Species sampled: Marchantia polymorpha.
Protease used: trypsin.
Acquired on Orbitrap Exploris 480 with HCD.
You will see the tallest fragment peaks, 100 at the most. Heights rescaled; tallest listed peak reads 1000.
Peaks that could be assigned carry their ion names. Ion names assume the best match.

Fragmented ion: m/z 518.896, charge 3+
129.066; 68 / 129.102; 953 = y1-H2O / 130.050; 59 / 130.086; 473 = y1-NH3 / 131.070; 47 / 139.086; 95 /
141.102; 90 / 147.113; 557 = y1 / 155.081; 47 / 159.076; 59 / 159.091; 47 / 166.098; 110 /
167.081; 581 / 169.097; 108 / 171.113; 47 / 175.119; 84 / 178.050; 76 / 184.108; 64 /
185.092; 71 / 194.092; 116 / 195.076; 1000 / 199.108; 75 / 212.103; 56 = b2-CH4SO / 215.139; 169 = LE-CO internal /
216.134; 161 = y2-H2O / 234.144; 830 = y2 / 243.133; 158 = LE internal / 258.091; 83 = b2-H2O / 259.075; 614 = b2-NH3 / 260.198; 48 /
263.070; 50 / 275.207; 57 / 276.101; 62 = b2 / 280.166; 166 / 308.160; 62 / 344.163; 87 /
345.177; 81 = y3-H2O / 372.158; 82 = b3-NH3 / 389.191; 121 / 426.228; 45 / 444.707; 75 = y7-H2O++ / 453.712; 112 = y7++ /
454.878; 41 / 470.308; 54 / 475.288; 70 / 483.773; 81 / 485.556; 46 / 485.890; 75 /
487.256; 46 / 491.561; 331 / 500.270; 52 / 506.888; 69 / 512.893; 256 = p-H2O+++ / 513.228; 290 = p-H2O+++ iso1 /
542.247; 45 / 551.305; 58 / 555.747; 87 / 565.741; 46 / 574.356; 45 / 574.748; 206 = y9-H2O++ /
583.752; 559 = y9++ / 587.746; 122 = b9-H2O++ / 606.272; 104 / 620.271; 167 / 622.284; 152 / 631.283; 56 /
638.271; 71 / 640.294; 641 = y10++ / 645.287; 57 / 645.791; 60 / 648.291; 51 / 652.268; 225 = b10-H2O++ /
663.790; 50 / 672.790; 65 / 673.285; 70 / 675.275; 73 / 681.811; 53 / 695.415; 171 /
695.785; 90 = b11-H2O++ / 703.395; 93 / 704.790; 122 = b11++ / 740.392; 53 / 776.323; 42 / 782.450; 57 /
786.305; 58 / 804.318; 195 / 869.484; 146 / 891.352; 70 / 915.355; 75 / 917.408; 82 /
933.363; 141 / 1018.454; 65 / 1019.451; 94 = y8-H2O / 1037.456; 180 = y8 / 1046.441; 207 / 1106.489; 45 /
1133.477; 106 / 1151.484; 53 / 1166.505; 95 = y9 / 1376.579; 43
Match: QM(ox)LEMEREEESK (0.99)
Formula: C61H103N17O26S2
Calculated monoisotopic mass: 1553.6702 Da
Cleavages seen: 6 of 11
Observed mass: 1553.666 Da
Order not shown by the fragments: Q1-M2, E6-E10